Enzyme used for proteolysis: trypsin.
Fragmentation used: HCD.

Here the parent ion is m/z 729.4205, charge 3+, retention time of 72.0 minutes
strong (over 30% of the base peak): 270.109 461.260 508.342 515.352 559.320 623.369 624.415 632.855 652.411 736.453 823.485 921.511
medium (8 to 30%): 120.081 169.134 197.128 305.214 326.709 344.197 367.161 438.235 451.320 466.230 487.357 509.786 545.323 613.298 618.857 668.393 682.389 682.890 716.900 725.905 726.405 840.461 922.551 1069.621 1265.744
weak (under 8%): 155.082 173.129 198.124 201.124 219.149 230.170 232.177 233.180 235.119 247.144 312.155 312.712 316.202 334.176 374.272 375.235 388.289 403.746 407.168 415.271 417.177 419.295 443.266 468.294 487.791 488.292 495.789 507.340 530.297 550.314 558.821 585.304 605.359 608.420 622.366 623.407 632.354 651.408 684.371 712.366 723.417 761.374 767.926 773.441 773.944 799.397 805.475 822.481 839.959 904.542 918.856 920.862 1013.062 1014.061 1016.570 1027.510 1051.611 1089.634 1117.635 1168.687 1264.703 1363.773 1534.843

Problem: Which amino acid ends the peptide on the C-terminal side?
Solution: K = lysine.

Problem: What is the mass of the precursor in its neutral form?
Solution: Neutral mass = 3 × (m/z − 1.00728) = 2185.240 Da.

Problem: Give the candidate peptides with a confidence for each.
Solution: (+304.21)-PLHPGDPVFVSLDGK(+304.21)
P(correct): 99%
Other possibilities: -

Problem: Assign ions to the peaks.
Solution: b3+ = 652.411 | y5+ = 823.485 | b6++ = 461.260 | y2+ = 508.342 | y3+ = 623.369 | b9++ = 632.855 | b2+ = 515.352 | b8++ = 559.320 | int(PGD) = 270.109 | a3+ = 624.415 | y4+ = 736.453 | b6+ = 921.511 | y7+ = 1069.621 | y6+ = 922.551 | b11-H2O++ = 716.900 | b10++ isotope = 682.890 | b7++ = 509.786 | b10++ = 682.389 | int(PV-CO) = 169.134 | y9+ = 1265.744 | int(PVF) = 344.197 | b3++ = 326.709 | a2+ = 487.357 | b11++ isotope = 726.405 | int(PV) = 197.128 | y1+ = 451.320 | b11++ = 725.905 | int(PGDPV) = 466.230 | whole tag = 305.214 | Imm-F = 120.081 | int(PGDPVF) = 613.298 | int(PGDP) = 367.161 | b13++ isotope = 840.461 | y12++ = 767.926 | b12-H2O++ isotope = 773.944 | b8+ = 1117.635 | int(SL-CO) = 173.129 | y5-H2O+ = 805.475 | int(VF-CO) = 219.149 | int(PVFV) = 443.266 | b12-H2O++ = 773.441 | b13++ = 839.959 | b5++ = 403.746 | b9+ = 1264.703 | y12+ = 1534.843 | int(HPGD) = 407.168 | int(VF) = 247.144 | int(SL) = 201.124 | b8-H2O++ = 550.314 | y8+ = 1168.687 | a1+ = 374.272 | y7-H2O+ = 1051.611 | b10+ = 1363.773 | int(DPV) = 312.155 | int(HP) = 235.119 | int(PG) = 155.082 | int(PVFVS) = 530.297 | int(FVS) = 334.176 | y6-H2O+ = 904.542 | b4++ = 375.235 | a8+ = 1089.634 | precursor-H2O+++ = 723.417 | y3-H2O+ = 605.359

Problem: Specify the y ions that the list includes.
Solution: y1, y2, y3, y4, y5, y6, y7, y8, y9 and y12.

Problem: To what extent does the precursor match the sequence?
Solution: m/z calculated: 729.4204. Resulting error: +0.2 ppm.

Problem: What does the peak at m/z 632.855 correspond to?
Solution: m/z 632.855 is labelled b9++, which refers to the first 9 residues (PLHPGDPVF), charge 2+.

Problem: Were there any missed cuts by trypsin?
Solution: The peptide contains none.